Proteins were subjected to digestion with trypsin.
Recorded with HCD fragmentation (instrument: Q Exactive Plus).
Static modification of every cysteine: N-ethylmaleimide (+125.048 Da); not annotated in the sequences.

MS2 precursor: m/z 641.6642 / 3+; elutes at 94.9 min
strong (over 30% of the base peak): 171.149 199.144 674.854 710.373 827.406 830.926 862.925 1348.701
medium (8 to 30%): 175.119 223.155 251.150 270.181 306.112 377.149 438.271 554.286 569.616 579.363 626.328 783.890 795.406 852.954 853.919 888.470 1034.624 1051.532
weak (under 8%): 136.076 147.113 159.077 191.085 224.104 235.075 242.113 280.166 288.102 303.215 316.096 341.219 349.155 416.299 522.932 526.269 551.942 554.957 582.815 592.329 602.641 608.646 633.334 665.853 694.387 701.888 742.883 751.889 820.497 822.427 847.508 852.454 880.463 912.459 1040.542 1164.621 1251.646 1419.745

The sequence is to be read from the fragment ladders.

Precursor record: m/z 641.6642 | charge 3+ | neutral mass 1921.971 Da.

We read the y series from the C-terminus, starting from water plus a proton (19.018):
y1 175.119: +156.101 = R
y2 303.215: +128.096 = K
y3 416.299: +113.084 = L/I
y4 579.363: +163.064 = Y
y5 694.387: +115.024 = D
y7 888.470: +194.083 = possibly G + H
y8 1051.532: +163.062 = Y
y9 1164.621: +113.089 = L/I
y10 1251.646: +87.025 = S
y11 1348.701: +97.055 = P
y12 1419.745: +71.044 = A
From the last y ion up to MH+: 503.23 = an unread stretch

Reading the b ions from the N-terminus, with a proton (1.007) as the start:
b2 199.144: +198.137 = possibly V + V
b3 270.181: +71.037 = A

Joining the ladders at b 270.181 and y 1419.745: 234.06 = possibly M(+15.99) + S

That gives <gap 198.137>A<gap 234.06>APSLY<gap 194.083>DYLKR; these steps do not settle the rest. Leu and Ile weigh the same, so both are written L.

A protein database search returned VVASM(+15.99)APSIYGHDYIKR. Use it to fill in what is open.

- VV: calculated 198.137, observed 198.137
- SM(+15.99): calculated 234.067, observed 234.06
- GH: calculated 194.080, observed 194.083
Calculated mass 1921.972 Da; observed 1921.971 Da.

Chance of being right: 99%
Peak assignments: imm. Y 136.08; internal AS 159.08; a2+ 171.15; y1+ 175.12; b2+ 199.14; internal SM(+15.99) 235.08; b3+ 270.18; internal ASM(+15.99)-H2O 288.10; y2+ 303.22; internal ASM(+15.99) 306.11; internal ASM(+15.99)A 377.15; y3+ 416.30; y8++ 526.27; y14+++ 551.94; y4+ 579.36; y9++ 582.82; y16+++ 608.65; y10++ 626.33; y11-H2O++ 665.85; y11++ 674.85; y5+ 694.39; y12++ 710.37; y13-CH4SO++ 751.89; y13++ 783.89; y14-CH4SO++ 795.41; y14++ 827.41; y15-CH4SO++ 830.93; y15-H2O++ 853.92; y15++ 862.93; y16-CH4SO++ 880.46; y7+ 888.47; y16++ 912.46; y8+ 1051.53; y9+ 1164.62; y10+ 1251.65; y11+ 1348.70; y12+ 1419.75